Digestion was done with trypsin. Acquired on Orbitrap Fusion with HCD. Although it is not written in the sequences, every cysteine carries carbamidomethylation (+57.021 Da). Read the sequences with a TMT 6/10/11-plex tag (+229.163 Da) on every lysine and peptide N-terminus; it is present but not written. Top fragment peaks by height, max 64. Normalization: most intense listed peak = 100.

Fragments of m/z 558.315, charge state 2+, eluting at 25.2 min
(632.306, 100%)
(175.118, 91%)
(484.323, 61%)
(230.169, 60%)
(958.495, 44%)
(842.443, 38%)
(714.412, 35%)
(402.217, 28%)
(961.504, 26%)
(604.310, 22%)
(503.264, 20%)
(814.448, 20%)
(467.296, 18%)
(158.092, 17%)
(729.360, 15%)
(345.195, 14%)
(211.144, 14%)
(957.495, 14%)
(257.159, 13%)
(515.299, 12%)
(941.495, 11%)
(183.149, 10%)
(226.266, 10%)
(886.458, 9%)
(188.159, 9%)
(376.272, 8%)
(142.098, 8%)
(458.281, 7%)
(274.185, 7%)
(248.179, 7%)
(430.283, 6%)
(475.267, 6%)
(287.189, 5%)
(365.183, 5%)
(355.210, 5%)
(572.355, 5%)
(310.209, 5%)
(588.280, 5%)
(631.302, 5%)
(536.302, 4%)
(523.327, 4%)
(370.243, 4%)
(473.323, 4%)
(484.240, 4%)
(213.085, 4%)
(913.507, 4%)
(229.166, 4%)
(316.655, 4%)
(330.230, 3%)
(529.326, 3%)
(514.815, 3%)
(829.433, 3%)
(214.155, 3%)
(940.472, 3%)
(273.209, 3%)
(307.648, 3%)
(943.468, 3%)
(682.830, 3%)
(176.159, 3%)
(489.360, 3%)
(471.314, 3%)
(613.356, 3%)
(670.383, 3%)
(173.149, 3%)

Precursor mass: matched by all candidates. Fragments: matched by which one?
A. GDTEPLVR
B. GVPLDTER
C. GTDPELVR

It's A: GDTEPLVR.

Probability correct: 0.99
Identified fragments: y1-NH3 = 158.092, y1 = 175.118, int. PL-CO = 183.149, int. PL = 211.144, whole tag = 230.169, y2-NH3 = 257.159, y2 = 274.185, b1 = 287.189, int. PLV = 310.209, y3-NH3 = 370.243, b2 = 402.217, y4-NH3 = 467.296, a3 = 475.267, y4 = 484.323, b3 = 503.264, a4 = 604.310, b4 = 632.306, y6 = 714.412, b5 = 729.360, a6 = 814.448, y7 = 829.433, b6 = 842.443